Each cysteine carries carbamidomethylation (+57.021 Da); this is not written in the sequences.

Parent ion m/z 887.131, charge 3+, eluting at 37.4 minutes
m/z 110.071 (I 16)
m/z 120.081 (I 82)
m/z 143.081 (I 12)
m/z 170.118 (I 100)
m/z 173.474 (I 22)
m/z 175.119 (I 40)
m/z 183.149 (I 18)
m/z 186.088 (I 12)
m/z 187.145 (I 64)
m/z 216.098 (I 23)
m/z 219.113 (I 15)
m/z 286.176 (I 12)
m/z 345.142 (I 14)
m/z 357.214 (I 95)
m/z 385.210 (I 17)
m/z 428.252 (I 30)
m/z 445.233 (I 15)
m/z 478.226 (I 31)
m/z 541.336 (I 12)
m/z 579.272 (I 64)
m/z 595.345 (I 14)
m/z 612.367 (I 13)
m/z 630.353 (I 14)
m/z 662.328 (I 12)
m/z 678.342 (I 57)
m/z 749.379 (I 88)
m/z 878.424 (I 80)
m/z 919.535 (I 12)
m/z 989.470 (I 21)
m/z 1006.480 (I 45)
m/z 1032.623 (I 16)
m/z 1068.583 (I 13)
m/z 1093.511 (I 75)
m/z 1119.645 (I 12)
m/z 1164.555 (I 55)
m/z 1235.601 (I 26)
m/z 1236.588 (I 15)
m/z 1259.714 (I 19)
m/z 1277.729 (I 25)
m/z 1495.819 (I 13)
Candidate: AAK(hib)ALALGHLSSAFAASQEAVTSSER - strong, 90%
Mods: hydroxyisobutyrylation on K3
Formula: C114H187N33O40
Cleavages seen: 19 of 25
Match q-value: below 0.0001
From protein: GPI-anchor transamidase component PIGS (Pigs, Q6PD26)
Observed mass: 2658.371 Da
Residues whose order the peaks leave open: L7-H9, S12-A13, S23-E25
Ions assigned:
mz,ion
110.071,immonium H
120.081,immonium F
143.081,b(2)
175.119,y(1)
216.098,internal SQ
219.113,internal AF
286.176,internal AK(hib)
345.142,internal SQE
357.214,b(3)
428.252,b(4)
478.226,y(4)
541.336,b(5)
579.272,y(5)
595.345,b(6)-NH3
612.367,b(6)
630.353,b(13)-H2O²⁺
678.342,y(6)
749.379,y(7)
878.424,y(8)
919.535,b(9)
1006.480,y(9)
1032.623,b(10)
1093.511,y(10)
1119.645,b(11)
1164.555,y(11)
1235.601,y(12)
1259.714,b(13)-H2O
1277.729,b(13)
1495.819,b(15)

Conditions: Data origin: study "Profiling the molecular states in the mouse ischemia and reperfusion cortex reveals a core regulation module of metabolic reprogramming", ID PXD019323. The sample originates from Mus musculus. The proteins had been digested by trypsin. Spectra were acquired by HCD fragmentation; the instrument was Q Exactive Plus.